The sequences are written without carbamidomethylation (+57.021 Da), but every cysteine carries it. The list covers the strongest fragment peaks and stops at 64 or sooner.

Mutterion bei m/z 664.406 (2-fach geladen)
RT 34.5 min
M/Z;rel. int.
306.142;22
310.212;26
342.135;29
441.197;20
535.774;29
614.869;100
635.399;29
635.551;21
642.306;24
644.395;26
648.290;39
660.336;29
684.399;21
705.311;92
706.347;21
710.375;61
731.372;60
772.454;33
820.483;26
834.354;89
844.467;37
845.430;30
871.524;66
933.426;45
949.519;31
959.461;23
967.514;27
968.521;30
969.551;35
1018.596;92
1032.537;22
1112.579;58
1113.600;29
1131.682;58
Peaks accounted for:
644.395 y6
772.454 y7
871.524 y8
1018.596 y9
1131.682 y10
614.869 y11(2+)
310.212 b3
684.399 b6
969.551 b9
Peptide candidates:
1. VPLFVQVGEVIK: 99%
Modifications: none
Elemental formula: C64H106N14O16
Theoretical neutral mass: 1326.7911 Da
Measured neutral mass: 1326.797 Da

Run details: Protein digestion was performed with trypsin. Peptides were fragmented with HCD and the spectra were recorded on Orbitrap Exploris 480.